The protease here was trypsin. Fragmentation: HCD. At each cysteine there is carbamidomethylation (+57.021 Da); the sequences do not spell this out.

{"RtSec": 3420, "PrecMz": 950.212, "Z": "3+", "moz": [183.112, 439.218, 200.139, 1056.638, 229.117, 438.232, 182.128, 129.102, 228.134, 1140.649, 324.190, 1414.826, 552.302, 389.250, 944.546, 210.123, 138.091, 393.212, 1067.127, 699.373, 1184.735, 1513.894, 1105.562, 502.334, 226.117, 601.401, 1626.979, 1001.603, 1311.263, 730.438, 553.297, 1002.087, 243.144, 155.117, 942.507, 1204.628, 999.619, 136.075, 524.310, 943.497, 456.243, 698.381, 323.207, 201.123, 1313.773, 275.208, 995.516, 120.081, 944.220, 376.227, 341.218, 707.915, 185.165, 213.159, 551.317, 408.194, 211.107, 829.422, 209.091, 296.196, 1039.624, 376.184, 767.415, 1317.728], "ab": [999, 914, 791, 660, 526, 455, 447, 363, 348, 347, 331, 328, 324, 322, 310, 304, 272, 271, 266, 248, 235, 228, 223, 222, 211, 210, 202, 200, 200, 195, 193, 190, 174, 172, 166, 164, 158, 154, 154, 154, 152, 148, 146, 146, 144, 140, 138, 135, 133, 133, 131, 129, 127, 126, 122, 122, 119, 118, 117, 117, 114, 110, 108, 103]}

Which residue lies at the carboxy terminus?
Residue: lysine (K).

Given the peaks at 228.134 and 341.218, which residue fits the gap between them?
The gap equals 113.084 and corresponds to leucine or isoleucine (L/I), which has a residue mass of 113.084.

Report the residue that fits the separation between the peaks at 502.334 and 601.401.
The spacing of 99.067 matches valine (V), whose residue mass is 99.068.

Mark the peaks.
275.208 [y2 +KK] | 389.250 [y3 +N] | 502.334 [y4 +I] | 601.401 [y5 +V] | 730.438 [y6 +E] | 999.619 [y9 +GLV] | 1056.638 [y10 +G] | 1184.735 [y11 +K] | 1313.773 [y12 +E] | 1414.826 [y13 +T] | 707.915 [y13++] | 1513.894 [y14 +V] | 1626.979 [y15 +L] | 1001.603 [y18++ +LYV] | 1067.127 [y19++ +M] | 1140.649 [y20++ +F] | 1311.263 [y23++ +LDL] | 228.134 [b2 +QV] | 341.218 [b3 +L] | 456.243 [b4 +D] | 129.102 [y1-H2O] | 1039.624 [y10-NH3] | 210.123 [b2-H2O] | 211.107 [b2-NH3] | 323.207 [b3-H2O] | 324.190 [b3-NH3] | 438.232 [b4-H2O] | 439.218 [b4-NH3] | 551.317 [b5-H2O] | 552.302 [b5-NH3] | 698.381 [b6-H2O] | 699.373 [b6-NH3] | 829.422 [b7-H2O] | 942.507 [b8-H2O] | 943.497 [b8-NH3] | 1105.562 [b9-H2O] | 1317.728 [b11-H2O] | 200.139 [a2] | 944.546 [precursor-NH3+++] | 183.112 [int VT-H2O] | 185.165 [int VL-CO] | 201.123 [int VT] | 213.159 [int VL] | 229.117 [int LD] | 243.144 [int NK] | 376.184 [int DLF] | 408.194 [int MLY] | 120.081 [imm F] | 136.075 [imm Y]

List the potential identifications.
QVLDLFMLYVLVTEKGGLVEVINKK, probability 0.99

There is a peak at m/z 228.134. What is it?
The m/z 228.134 peak is b2, meaning the first 2 residues (QV), charge 1+.

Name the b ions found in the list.
b2, b3 and b4.

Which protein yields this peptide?
AT-rich interactive domain-containing protein 3A (ARID3A, Q99856), residues 268 to 292.